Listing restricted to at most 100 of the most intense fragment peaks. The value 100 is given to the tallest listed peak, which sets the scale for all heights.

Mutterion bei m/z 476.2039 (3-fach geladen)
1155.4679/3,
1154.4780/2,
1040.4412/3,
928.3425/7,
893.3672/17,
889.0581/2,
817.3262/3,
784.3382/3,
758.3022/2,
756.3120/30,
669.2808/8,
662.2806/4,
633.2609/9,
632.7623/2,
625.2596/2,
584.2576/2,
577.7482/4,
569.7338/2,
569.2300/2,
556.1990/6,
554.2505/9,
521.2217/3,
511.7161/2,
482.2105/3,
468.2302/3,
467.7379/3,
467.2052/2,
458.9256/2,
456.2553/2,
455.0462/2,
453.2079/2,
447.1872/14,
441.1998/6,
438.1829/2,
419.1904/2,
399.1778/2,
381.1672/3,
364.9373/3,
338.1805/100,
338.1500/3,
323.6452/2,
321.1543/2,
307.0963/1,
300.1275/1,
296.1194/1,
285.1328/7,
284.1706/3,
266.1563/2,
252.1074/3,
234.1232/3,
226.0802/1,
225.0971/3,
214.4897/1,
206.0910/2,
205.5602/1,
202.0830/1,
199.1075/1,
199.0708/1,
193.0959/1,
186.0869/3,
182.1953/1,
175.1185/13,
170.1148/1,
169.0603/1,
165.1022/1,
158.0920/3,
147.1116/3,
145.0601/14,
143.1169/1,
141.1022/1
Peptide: SGQNFHSDTDYR [very high]
Explained intensity: 71%
Backbone bonds with an ion: 10 of 11
Precursor neutral mass: 1425.590 Da
Stretches of unproven order: S1-G2
Matched peaks: y2 338.1805 | y6 756.3120 | y7 893.3672 | b2 145.0601 | y7++ 447.1872 | y1 175.1185 | y4 554.2505 | y10-NH3++ 633.2609 | y5 669.2808 | int FH 285.1328 | y9++ 577.7482 | int GQ 186.0869 | int HS 225.0971 | y1-NH3 158.0920 | y8 1040.4412 | y10-H2O++ 632.7623 | y8-H2O++ 511.7161 | y3 453.2079 | y7-H2O++ 438.1829 | y9 1154.4780 | int NFH 399.1778 | y9-NH3++ 13C 569.7338 | y2-NH3 321.1543 | y9-NH3++ 569.2300 | int GQN 300.1275

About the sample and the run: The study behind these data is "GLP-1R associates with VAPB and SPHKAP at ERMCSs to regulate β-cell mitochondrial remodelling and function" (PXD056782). Origin (species): Rattus norvegicus. Recorded for this sample: material: beta cell line (insulinoma cells); extract: anti-FLAG co-immunoprecipitate, on-bead tryptic digest. Enzymatic digestion was performed using trypsin. Fragmentation: HCD; instrument: Q Exactive.